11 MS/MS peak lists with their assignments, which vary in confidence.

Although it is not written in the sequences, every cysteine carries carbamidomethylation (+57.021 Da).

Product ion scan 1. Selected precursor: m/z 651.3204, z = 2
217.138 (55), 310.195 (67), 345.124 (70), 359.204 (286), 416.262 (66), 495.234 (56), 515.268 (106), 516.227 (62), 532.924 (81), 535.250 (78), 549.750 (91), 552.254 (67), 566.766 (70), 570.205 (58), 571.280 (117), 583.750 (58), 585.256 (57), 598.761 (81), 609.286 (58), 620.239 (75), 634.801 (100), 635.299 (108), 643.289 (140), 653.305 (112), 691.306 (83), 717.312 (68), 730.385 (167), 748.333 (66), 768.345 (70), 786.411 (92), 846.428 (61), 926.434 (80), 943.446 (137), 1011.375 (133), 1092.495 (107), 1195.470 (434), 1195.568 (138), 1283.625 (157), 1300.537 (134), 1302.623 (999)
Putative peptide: TGDLESKPDPSR
How sure: high
Elemental formula: C53H88N16O22; Precursor mass error: +0.3 ppm; From protein: Microtubule cross-linking factor 2 (Mtcl2, E1U8D0); Measured neutral mass: 1300.626 Da
Peaks accounted for: y3 +PSR = 359.204; y5 +PD = 571.280; y7 +SK = 786.411; b5 = 516.227; b9 = 943.446; b6-H2O = 585.256

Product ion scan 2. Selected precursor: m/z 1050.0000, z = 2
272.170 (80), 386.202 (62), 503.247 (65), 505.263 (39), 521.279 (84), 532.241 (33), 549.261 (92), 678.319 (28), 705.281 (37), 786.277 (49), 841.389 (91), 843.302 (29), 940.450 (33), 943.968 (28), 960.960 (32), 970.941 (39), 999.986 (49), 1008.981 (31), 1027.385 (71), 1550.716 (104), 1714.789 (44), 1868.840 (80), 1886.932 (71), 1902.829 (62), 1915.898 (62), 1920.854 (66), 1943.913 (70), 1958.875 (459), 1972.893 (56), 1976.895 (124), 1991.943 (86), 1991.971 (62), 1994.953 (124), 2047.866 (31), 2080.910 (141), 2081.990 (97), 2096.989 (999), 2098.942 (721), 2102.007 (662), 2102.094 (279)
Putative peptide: GSQLYPAQQADVYYQDPR
How sure: high
Elemental formula: C93H135N25O31; Precursor mass error: +4.7 ppm; From protein: Roquin-1 (Rc3h1, Q4VGL6); Measured neutral mass: 2097.985 Da
Peaks accounted for: y2 +PR = 272.170; y5 +YQD = 678.319; y6 +Y = 841.389; y7 +V = 940.450; y13 = 1550.716; b4 = 386.202; b5 +Y = 549.261; b5-NH3 = 532.241

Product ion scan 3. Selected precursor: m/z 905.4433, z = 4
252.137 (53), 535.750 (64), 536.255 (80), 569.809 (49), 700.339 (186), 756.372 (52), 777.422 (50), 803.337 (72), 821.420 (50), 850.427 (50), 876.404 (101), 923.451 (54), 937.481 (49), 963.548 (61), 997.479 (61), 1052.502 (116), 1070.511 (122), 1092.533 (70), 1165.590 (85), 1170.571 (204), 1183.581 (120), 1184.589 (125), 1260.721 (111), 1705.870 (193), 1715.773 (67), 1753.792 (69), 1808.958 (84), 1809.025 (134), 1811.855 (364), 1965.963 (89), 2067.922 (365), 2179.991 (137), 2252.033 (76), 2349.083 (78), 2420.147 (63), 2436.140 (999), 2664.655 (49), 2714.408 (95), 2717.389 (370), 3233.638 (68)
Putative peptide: LYNHTAPWSLPSALSTQSNSHSFDSDLECLLK
How sure: high
Elemental formula: C159H240N42O53S; Precursor mass error: +9.5 ppm; From protein: Nuclear pore complex protein Nup214 (Nup214, Q80U93); Measured neutral mass: 3617.744 Da
Peaks accounted for: y9 = 1092.533; y15 2+ = 876.404; y18 +STQ = 2067.922; y20 +AL = 2252.033; y22 +PS = 2436.140; y23 3+ +L = 850.427; y27 3+ = 997.479; b6 = 700.339; b9 +PWS = 1070.511; b9 2+ = 535.750; b10 +L = 1183.581; b9-H2O = 1052.502; b10-H2O = 1165.590; b9 2+ isotope = 536.255; b10 isotope = 1184.589

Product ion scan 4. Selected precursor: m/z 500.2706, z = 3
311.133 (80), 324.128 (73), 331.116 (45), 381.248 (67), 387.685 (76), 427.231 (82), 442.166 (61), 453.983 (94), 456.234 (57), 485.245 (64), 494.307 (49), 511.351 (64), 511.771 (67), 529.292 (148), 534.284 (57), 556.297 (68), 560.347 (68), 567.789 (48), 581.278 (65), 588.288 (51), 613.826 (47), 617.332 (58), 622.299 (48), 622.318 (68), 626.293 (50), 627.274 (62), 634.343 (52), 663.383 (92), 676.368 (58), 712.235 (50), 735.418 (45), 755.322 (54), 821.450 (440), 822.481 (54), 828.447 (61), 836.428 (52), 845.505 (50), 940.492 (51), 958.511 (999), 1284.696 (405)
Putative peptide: DVNLVHSAFEVLR
How sure: high
Elemental formula: C67H107N19O20; Precursor mass error: -2.7 ppm; From protein: Folliculin (Flcn, Q8QZS3); Measured neutral mass: 1497.790 Da
Peaks accounted for: y5 = 663.383; y7 +SA = 821.450; y8 +H = 958.511; y9 2+ +V = 529.292; y11 +NL = 1284.696; b8 = 836.428; y8-H2O = 940.492; y11-NH3 2+ = 634.343; b3-H2O = 311.133

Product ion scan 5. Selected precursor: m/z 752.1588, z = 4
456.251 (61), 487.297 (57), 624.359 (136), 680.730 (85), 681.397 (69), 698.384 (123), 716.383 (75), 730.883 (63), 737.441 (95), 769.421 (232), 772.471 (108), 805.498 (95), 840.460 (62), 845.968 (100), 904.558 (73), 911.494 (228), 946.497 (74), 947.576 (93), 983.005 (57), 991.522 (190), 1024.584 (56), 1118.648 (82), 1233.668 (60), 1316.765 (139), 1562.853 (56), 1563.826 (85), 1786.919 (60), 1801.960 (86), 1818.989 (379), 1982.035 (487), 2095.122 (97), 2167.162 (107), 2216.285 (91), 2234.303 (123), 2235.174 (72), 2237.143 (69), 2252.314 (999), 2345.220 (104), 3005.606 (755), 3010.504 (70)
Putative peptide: KQQELAAAALYQQLQHQHFLQLVGSR
How sure: high
Elemental formula: C134H213N41O38; Precursor mass error: +2.2 ppm; From protein: GRB10-interacting GYF protein 1 (Gigyf1, Q99MR1); Measured neutral mass: 3004.606 Da
Peaks accounted for: y7 = 772.471; y13 = 1562.853; y14 2+ +Q = 845.968; y15 +Q = 1818.989; y16 +Y = 1982.035; y16 2+ = 991.522; y17 +L = 2095.122; b6 = 698.384; b7 +A = 769.421; b8 +A = 840.460; b9 +A = 911.494; b9 2+ = 456.251; b10 +L = 1024.584; y12-H2O 2+ = 716.383; y15-NH3 = 1801.960; y16-NH3 2+ = 983.005; precursor = 3005.606

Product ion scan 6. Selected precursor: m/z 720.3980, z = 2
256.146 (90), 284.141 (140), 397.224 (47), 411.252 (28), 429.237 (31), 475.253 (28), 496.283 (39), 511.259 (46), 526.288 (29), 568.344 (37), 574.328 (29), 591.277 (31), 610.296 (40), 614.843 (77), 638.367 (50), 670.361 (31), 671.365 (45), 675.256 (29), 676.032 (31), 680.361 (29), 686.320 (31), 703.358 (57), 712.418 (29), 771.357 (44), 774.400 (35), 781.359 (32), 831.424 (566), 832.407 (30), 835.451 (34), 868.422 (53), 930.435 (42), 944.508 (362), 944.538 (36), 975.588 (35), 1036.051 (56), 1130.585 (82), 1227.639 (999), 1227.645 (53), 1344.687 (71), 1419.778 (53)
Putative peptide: VLPWLGAIDDNVK
How sure: very high
Elemental formula: C67H106N16O19; Precursor mass error: -0.4 ppm; From protein: B-TFIID TATA-box binding protein associated factor 1 (Btaf1, E9QAE3); Measured neutral mass: 1438.781 Da
Peaks accounted for: y4 = 475.253; y6 +ID = 703.358; y7 +A = 774.400; y8 +G = 831.424; y9 +L = 944.508; y10 +W = 1130.585; y11 +P = 1227.639; int(PW-CO) = 256.146; int(PW) = 284.141; int(LPW) = 397.224; int(PWLGAI) = 638.367

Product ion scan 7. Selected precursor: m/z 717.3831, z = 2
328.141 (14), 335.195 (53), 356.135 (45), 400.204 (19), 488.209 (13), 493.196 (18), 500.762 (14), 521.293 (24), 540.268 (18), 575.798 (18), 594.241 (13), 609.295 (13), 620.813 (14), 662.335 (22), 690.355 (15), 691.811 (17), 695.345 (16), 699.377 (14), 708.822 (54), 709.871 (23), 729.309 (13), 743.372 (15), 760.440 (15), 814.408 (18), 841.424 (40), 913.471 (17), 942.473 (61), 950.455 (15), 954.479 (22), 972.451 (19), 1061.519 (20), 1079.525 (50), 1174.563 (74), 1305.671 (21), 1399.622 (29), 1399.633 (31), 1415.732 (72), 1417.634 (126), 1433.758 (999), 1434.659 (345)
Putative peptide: SREDLAAAVSVSTK
How sure: high
Elemental formula: C59H104N18O23; Precursor mass error: -0.4 ppm; From protein: Tight junction protein 2 (Tjp2, Q9Z0U1); Measured neutral mass: 1432.752 Da
Peaks accounted for: y3 +STK = 335.195; y5 +SV = 521.293; b4 = 488.209; b7 +LAA = 743.372; b8 +A = 814.408; b9 +V = 913.471; b10 2+ +S = 500.762; precursor = 1433.758

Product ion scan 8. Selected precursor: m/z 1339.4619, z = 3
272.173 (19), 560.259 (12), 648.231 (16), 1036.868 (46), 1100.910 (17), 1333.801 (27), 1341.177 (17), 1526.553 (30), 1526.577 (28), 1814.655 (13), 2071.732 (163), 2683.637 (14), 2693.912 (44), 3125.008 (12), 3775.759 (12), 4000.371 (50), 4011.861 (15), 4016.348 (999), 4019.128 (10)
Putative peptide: TPCCQPCCCVSSCCQPCCQPSCCQSSCCQPR
How sure: low
Measured neutral mass: 4015.364 Da
Peaks accounted for: y2 +PR = 272.173; y4 +CQ = 560.259; y12 = 1526.553; y14 +CQ = 1814.655; y16 +PC = 2071.732; y21 = 2693.912; precursor-NH3 3+ = 1333.801; precursor = 4016.348

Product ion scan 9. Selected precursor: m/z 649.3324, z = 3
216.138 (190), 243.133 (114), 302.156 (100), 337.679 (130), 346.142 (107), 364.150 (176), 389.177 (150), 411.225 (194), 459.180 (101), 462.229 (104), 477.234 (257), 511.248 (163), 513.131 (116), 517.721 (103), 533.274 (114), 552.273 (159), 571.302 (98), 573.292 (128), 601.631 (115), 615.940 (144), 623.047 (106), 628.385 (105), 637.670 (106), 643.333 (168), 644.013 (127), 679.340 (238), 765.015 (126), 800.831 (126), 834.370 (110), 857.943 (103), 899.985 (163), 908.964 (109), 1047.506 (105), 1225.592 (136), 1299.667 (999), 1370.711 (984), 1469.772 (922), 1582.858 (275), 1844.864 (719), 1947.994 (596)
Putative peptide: FSELVAPGHVQWMAVFK
How sure: high
Elemental formula: C93H136N22O22S; Precursor mass error: -8.5 ppm; From protein: Serine/threonine-protein kinase MRCK beta (Cdc42bpb, Q7TT50); Measured neutral mass: 1944.975 Da
Peaks accounted for: y11 = 1299.667; y12 +A = 1370.711; y13 +V = 1469.772; y14 +L = 1582.858; y15 3+ +E = 571.302; b3 +FSE = 364.150; b4 +L = 477.234; b3-H2O = 346.142; precursor-H2O 3+ = 643.333; int(EL) = 243.133; int(MAV) = 302.156

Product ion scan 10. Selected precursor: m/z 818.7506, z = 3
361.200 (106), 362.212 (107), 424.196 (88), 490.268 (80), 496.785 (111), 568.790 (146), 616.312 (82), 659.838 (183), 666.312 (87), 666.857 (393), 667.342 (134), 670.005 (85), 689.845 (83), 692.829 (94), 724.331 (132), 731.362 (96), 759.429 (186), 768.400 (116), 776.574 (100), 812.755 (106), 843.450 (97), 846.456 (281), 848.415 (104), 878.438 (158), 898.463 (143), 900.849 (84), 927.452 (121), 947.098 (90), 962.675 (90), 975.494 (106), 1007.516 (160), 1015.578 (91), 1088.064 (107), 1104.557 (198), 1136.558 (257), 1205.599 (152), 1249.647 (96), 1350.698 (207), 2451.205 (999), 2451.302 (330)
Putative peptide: GSSPDVHTLLEITEESDAVLVDK
How sure: high
Elemental formula: C105H172N26O41; Precursor mass error: +5.1 ppm; From protein: Caveolae-associated protein 1 (Cavin1, O54724); Measured neutral mass: 2453.230 Da
Peaks accounted for: y7 = 759.429; y8 +S = 846.456; y9 +E = 975.494; y10 +E = 1104.557; y11 +T = 1205.599; y12 2+ +I = 659.838; b10 = 1007.516; b11 +E = 1136.558; b11 2+ = 568.790; b12 +I = 1249.647; b13 +T = 1350.698; b16 2+ +EES = 848.415; b12-H2O 2+ = 616.312; b14-H2O 2+ = 731.362; b21-H2O 2+ = 1088.064; precursor-H2O 3+ = 812.755

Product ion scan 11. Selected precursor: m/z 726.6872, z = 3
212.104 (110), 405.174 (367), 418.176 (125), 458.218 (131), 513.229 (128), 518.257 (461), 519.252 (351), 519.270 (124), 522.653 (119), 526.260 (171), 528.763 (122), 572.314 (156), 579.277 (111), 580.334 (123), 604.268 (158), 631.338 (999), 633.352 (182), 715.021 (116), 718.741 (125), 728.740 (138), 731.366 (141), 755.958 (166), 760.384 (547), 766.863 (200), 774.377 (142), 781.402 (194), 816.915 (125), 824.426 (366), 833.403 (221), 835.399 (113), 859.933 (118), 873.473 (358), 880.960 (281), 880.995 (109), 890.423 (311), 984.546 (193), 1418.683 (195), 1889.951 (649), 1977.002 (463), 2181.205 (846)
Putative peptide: NSSELSVMKDDVLEILDDR
How sure: very high
Elemental formula: C90H152N24O36S; Precursor mass error: -5.7 ppm; From protein: Epidermal growth factor receptor kinase substrate 8 (Eps8, Q08509); Measured neutral mass: 2177.040 Da
Peaks accounted for: y3 +DDR = 405.174; y4 +L = 518.257; y5 +I = 631.338; y6 +E = 760.384; y7 +L = 873.473; y12 2+ = 731.366; y14 2+ +SV = 824.426; y15 2+ +L = 880.960; y16 +E = 1889.951; y17 +S = 1977.002; b13 = 1418.683; b14 2+ +E = 774.377; b5-H2O = 513.229

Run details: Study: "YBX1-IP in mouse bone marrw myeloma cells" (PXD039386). The sample originates from Mus musculus. enzyme=trypsin. Instrument: Q Exactive HF; fragmentation: CID.